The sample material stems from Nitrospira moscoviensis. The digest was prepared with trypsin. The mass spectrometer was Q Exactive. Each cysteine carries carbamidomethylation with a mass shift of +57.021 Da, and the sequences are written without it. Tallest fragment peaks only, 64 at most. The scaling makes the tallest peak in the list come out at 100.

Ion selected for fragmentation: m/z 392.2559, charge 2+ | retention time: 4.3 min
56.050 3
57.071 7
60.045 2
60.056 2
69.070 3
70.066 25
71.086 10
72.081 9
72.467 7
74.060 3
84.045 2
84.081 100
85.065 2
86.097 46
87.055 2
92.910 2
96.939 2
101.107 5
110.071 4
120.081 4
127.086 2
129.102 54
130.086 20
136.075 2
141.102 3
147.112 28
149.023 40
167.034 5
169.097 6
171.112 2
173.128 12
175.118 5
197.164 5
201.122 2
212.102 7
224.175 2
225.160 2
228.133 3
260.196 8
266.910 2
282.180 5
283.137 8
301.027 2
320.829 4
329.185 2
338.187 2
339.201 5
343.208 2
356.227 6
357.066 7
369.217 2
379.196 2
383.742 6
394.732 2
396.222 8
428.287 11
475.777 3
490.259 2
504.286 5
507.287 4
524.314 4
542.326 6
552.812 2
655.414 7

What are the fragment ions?
y1 +K 147.112
y2 +I 260.196
y4 +PA 428.287
y5 +N 542.326
y6 +L 655.414
b3 +KLN 356.227
b5 +PA 524.314
y1-H2O 129.102
y1-NH3 130.086
b2-H2O 224.175
b2-NH3 225.160
b3-NH3 339.201
b5-NH3 507.287
a1 101.107
p-NH3²⁺ 383.742
int(PAI) 282.180
int(NPA) 283.137
int(LNPA) 396.222
immonium P 70.066
immonium K-NH3 84.081
immonium L/I 86.097
immonium N 87.055

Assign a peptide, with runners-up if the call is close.
KLNPAIK (high)

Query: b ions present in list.
b3 and b5.

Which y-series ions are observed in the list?
y1, y2, y4, y5 and y6.

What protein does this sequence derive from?
Response regulator, LuxR family (NITMOv2_4017, A0A0K2GHK1), residues 71 to 77.

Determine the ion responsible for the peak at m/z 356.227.
At m/z 356.227: b3, corresponding to the first 3 residues (KLN), charge 1+.